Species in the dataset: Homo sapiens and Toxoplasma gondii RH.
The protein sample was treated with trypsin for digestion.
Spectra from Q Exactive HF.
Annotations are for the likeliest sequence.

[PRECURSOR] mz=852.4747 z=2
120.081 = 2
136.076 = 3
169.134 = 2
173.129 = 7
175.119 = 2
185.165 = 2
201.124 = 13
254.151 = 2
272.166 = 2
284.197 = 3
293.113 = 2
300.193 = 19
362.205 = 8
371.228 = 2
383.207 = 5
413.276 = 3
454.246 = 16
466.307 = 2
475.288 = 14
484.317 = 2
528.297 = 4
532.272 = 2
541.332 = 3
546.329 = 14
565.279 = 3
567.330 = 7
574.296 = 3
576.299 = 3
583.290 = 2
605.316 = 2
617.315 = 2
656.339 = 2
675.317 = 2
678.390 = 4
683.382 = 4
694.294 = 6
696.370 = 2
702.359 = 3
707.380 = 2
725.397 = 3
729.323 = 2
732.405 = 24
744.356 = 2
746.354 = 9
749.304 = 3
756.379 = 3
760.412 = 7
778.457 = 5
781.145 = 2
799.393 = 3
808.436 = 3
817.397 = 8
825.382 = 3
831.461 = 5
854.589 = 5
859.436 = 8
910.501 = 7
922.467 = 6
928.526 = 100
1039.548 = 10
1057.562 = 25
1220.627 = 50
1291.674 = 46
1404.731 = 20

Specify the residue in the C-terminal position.
Lysine (K)

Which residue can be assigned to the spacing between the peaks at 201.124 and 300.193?
The gap amounts to 99.069; the matching residue is valine (V) at residue mass 99.068.

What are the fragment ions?
imm(Y) at 136.08, a2 at 173.13, b2 at 201.12, int(VIA) at 284.20, int(YE) at 293.11, b3 at 300.19, y4 at 362.21, int(PVW) at 383.21, b4 at 413.28, int(PVWA) at 454.25, b5-18 at 466.31, y5 at 475.29, b5 at 484.32, y6 at 546.33, int(PVWAI) at 567.33, y7 at 732.41, y8 at 831.46, y9-18 at 910.50, y9 at 928.53, y10-18 at 1039.55, y10 at 1057.56, y11 at 1220.63, y12 at 1291.67, y13 at 1404.73

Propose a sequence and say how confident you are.
SIVIAYEPVWAIGTGK (confidence 0.99)